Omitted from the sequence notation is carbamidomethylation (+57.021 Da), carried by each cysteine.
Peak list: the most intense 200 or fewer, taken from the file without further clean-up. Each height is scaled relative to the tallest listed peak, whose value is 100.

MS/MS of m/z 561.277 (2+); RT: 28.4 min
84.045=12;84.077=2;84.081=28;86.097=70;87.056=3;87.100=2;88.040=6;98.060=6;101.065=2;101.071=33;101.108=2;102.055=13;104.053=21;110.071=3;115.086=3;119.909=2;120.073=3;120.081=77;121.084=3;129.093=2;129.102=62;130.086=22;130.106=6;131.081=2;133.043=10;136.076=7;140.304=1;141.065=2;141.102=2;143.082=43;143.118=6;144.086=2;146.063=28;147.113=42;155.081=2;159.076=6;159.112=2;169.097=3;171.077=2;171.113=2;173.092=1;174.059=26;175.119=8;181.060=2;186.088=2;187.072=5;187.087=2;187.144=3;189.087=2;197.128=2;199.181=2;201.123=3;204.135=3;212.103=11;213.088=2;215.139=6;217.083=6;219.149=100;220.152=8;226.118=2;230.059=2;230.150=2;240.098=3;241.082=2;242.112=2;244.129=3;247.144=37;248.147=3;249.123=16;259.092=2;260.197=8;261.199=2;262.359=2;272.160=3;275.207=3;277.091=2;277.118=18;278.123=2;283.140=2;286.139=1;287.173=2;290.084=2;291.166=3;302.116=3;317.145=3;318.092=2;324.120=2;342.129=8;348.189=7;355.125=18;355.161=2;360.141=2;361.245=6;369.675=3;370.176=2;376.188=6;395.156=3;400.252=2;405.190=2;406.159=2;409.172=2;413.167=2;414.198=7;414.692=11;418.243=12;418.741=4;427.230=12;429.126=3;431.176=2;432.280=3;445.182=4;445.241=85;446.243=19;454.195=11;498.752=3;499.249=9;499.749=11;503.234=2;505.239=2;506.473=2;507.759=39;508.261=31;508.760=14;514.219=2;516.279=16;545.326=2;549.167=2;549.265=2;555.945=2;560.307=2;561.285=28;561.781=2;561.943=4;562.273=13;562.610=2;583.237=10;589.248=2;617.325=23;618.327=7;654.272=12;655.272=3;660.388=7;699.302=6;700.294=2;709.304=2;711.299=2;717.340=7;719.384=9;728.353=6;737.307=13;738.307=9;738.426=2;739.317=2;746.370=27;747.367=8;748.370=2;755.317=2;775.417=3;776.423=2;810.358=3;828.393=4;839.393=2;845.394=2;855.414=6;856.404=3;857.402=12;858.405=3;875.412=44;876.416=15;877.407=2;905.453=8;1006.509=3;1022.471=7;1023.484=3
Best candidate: VFEETAPGSGK
How sure: high
Mods: none | Elemental formula: C49H76N12O18 | Intensity explained: 50% | Protein's organism: Giardia intestinalis | Neutral mass: 1120.539 Da | Order not fixed by the main ion series: none
Peak labels:
84.045 immonium E-H2O
84.081 immonium K-NH3
101.108 immonium K
102.055 immonium E
120.081 immonium F
121.084 immonium F M+1
129.102 y1-H2O+
130.086 y1-NH3+
130.106 y1-H2O+ M+1
141.102 int. AP-CO
147.113 y1+
155.081 int. PG
169.097 int. AP
173.092 int. TA
204.135 y2+
219.149 a2+
220.152 a2+ M+1
226.118 int. APG
241.082 int. EE-H2O
242.112 int. PGS
247.144 b2+
248.147 b2+ M+1
249.123 int. FE-CO
259.092 int. EE
277.118 int. FE
278.123 int. FE M+1
291.166 y3+
342.129 int. EET-H2O
348.189 y4+
360.141 int. EET
376.188 b3+
406.159 int. FEE
427.230 y5-H2O+
431.176 int. EETA
445.241 y5+
446.243 y5+ M+1
499.249 y6-NH3+
503.234 y10-NH3++
516.279 y6+
617.325 y7+
618.327 y7+ M+1
728.353 y8-H2O+
746.370 y8+
747.367 y8+ M+1
748.370 y8+ M+2
857.402 y9-H2O+
858.405 y9-H2O+ M+1
875.412 y9+
876.416 y9+ M+1
1022.471 y10+

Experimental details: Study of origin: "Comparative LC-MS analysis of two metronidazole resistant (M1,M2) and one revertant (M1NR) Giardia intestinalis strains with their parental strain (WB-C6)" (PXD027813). The sample was obtained from Giardia lamblia ATCC 50803. Conditions of this sample: material: trophozoite cells; medium: TYI-S-33; strain: WB-C6; genotype: parental, metronidazole sensitive. Enzyme used for proteolysis: trypsin. How were the spectra acquired? On Q Exactive Plus, using HCD.